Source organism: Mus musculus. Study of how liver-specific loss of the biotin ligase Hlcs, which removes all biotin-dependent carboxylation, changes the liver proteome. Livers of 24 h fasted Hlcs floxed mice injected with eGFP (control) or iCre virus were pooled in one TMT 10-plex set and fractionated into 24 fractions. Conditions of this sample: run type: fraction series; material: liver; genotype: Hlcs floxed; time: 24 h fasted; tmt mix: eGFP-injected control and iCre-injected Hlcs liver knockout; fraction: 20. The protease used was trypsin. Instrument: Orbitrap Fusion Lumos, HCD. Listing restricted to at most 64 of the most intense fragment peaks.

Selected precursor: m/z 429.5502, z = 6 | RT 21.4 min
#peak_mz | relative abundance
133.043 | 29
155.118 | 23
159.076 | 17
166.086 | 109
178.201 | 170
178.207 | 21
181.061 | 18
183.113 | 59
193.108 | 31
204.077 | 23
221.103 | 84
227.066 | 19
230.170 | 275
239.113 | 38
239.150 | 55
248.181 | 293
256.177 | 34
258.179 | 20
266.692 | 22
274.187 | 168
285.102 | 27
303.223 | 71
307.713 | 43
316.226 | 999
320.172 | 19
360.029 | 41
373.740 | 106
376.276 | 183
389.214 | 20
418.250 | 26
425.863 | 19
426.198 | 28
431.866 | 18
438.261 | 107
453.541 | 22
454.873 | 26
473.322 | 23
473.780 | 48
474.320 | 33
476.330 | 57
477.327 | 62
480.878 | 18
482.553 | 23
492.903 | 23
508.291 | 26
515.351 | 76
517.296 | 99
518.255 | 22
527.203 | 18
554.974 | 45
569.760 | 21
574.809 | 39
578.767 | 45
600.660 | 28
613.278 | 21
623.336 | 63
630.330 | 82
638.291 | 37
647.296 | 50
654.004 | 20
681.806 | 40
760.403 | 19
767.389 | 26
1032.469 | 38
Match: [TMT6plex]-VM[Oxidation]HTQC[Carbamidomethyl]HSTPDSAEDVRK[TMT6plex]
Match probability: 99%
Modifications: a TMT 6/10/11-plex tag on the N-terminus, oxidation on M2, carbamidomethylation on C6 and a TMT 6/10/11-plex tag on K18
Mass error: -0.0 ppm
Intensity explained: 54%
Bond coverage: 9 of 17
Source protein: Alpha-2-HS-glycoprotein (Ahsg, P29699)
Location: 127-144
Observed mass: 2571.258 Da
Order not fixed by the main ion series: V1-T9
Marked peaks: imm C(cam) 133.043; int SA 159.076; int HT-H2O 221.103; tag ion 230.170; int HT 239.113; int VR 256.177; y2-NH3 2+ 258.179; y2 2+ 266.692; int M[Oxidation]H 285.102; y3-NH3 2+ 307.713; y3 2+ 316.226; y4 2+ 373.740; y1 376.276; y5 2+ 438.261; y6 2+ 473.780; y7-H2O 2+ 508.291; y2-NH3 515.351; y7 2+ 517.296; int HTQC[Carbamidomethyl] 527.203; y8 2+ 574.809; y9 2+ 623.336